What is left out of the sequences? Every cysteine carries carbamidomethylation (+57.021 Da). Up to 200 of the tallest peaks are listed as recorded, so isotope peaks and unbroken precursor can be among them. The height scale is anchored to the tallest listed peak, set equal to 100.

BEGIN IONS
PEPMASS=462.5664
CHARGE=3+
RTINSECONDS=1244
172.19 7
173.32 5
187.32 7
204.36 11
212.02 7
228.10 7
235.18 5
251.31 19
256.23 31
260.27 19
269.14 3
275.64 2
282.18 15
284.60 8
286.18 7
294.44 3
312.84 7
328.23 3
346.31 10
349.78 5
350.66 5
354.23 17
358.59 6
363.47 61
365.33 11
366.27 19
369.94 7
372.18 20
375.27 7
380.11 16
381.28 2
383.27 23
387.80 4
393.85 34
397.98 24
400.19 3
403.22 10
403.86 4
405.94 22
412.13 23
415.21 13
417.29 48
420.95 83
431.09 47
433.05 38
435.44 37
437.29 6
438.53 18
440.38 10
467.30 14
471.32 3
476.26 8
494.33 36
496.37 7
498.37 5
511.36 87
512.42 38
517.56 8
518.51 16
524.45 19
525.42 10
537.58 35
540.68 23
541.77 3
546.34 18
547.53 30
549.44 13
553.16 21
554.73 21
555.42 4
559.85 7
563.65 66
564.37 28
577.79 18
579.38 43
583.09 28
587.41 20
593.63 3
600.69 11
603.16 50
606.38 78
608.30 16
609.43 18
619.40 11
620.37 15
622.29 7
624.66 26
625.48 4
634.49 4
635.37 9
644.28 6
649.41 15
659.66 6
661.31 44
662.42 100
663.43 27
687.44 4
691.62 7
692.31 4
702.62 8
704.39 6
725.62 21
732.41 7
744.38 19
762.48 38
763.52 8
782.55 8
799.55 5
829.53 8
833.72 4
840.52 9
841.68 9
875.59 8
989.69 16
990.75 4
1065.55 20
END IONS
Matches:
#1 REMEDTLNHLK | 99%
Modified residues: none; Elemental formula: C57H96N18O20S; Theoretical neutral mass: 1384.6769 Da; Share of listed intensity explained: 33%; Backbone bonds with an ion: 8 of 10; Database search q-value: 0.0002; Source protein: Insulin-like growth factor-binding protein 3 (IGFBP3, P17936); Species: Homo sapiens; Precursor neutral mass: 1384.677 Da; Residues the ladder does not order: R1-E2, N8-H9
Interpreted peaks:
- 256.23: y4^2
- 260.27: y2
- 286.18: b2
- 312.84: y5^2
- 363.47: y6^2
- 417.29: b3
- 420.95: y7^2
- 438.53: b7^2
- 494.33: y4-NH3
- 511.36: y4
- 512.42: y4 isotope
- 546.34: b4
- 563.65: b9^2
- 620.37: b10^2
- 644.28: b5-NH3
- 661.31: b5
- 725.62: y6
- 744.38: b6-H2O
- 762.48: b6
- 763.52: b6 isotope
- 840.52: y7
- 875.59: b7

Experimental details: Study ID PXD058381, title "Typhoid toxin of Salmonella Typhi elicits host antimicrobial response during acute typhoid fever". organism=Homo sapiens. Conditions of this sample: material: blood plasma, immunodepleted of 14 abundant proteins. Digested with trypsin. Mass spectrometer LTQ Orbitrap Elite, fragmentation CID. MS2 resolution: low (0.5 m/z tolerance).